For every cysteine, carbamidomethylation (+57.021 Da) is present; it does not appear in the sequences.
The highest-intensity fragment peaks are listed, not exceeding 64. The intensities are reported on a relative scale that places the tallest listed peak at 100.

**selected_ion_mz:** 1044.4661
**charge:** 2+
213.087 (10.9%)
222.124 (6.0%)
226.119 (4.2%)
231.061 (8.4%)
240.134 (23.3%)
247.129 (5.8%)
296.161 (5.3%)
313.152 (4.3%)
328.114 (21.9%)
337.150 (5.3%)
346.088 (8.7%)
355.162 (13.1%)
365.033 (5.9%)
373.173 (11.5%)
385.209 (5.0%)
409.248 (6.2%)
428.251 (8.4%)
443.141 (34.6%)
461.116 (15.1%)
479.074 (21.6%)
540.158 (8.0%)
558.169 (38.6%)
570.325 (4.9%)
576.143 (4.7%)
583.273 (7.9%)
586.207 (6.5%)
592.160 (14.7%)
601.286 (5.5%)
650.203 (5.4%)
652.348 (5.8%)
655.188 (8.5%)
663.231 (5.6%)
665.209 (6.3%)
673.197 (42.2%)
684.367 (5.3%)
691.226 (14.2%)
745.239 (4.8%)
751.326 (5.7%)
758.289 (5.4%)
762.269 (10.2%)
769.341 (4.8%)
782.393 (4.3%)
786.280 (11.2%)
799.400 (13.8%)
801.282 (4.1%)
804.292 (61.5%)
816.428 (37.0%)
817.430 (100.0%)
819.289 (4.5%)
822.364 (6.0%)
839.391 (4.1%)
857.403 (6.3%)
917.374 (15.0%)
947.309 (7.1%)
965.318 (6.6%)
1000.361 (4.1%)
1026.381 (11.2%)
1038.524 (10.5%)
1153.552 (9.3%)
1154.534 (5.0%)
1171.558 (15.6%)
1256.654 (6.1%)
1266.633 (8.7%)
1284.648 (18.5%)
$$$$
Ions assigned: 247.129 y2 | 804.292 y7 | 917.374 y8 | 373.173 b3 | 601.286 b5 | 857.403 b8 | 1171.558 b11 | 1284.648 b12 | 786.280 y7-H2O | 240.134 b2-H2O | 355.162 b3-H2O | 583.273 b5-H2O | 769.341 b7-NH3 | 839.391 b8-H2O | 1038.524 b10-H2O | 1153.552 b11-H2O | 1154.534 b11-NH3 | 1266.633 b12-H2O | 1256.654 a12 | 328.114 PDD internal | 346.088 DDD internal | 428.251 KADL internal | 443.141 PDDD internal | 461.116 DDDD internal | 558.169 PDDDD internal | 673.197 PDDDDD internal
Interpretation: EKDLDNAAKADLPDDDDDL
Certainty: strong
Modifications: none
Intensity explained: 51%
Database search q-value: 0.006
Species: Caenorhabditis elegans
Measured neutral mass: 2086.918 Da
Residues whose order the peaks leave open: E1-D3, L4-D5, N6-A8, K9-D11, P13-D17, D18-L19

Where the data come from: The specimen is from Caenorhabditis elegans. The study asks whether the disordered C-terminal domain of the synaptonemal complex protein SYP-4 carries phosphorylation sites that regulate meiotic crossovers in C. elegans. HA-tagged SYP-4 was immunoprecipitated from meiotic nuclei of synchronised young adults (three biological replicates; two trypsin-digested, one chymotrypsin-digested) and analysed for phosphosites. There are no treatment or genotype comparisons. Recorded for this sample: strain: syp-4::ha(ie29); gfp::cosa-1(meIs8); genotype: HA-tagged SYP-4, GFP-tagged COSA-1; material: meiotic nuclei from germline; time: young adult (48 hours after L1); medium: peptone-enriched nematode growth medium with E. coli OP50; treatment: bait: anti-HA antibody (SYP-4::HA); extract: anti-HA immunoprecipitation, in-gel digestion. The proteins had been digested by chymotrypsin.